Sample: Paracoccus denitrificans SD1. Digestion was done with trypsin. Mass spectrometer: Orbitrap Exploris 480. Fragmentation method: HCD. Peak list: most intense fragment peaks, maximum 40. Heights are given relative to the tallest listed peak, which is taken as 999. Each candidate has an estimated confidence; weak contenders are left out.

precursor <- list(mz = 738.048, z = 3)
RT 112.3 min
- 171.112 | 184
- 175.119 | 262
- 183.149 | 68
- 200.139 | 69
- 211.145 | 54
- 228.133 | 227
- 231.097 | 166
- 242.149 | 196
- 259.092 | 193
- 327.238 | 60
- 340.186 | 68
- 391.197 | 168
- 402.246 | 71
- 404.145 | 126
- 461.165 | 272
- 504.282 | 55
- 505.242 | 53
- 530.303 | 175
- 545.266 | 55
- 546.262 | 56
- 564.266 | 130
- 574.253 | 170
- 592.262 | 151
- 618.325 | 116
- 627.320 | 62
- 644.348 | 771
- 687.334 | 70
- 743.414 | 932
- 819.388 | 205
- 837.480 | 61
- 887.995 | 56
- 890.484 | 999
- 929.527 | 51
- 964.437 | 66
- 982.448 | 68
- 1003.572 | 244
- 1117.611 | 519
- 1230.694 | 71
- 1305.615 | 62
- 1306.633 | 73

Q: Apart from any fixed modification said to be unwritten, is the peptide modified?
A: The answer is no.

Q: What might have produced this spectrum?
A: EEYGLINYLNLFVNQQVR
ID confidence: 0.99

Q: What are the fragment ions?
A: y7 (890.484) | y6 (743.414) | y5 (644.348) | y9 (1117.611) | b4-H2O (461.165) | y1 (175.119) | y8 (1003.572) | IN internal (228.133) | b7 (819.388) | b2 (259.092) | GL internal (171.112) | y4 (530.303) | b5-H2O (574.253) | INY internal (391.197) | a2 (231.097) | b5 (592.262) | a5 (564.266) | b3-H2O (404.145) | y10 (1230.694) | y3 (402.246) | b6-H2O (687.334) | IN-CO internal (200.139) | b8 (982.448) | b8-H2O (964.437) | y5-NH3 (627.320) | LINY internal (504.282) | NYLN internal (505.242)

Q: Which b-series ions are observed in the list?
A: b2, b5, b7 and b8.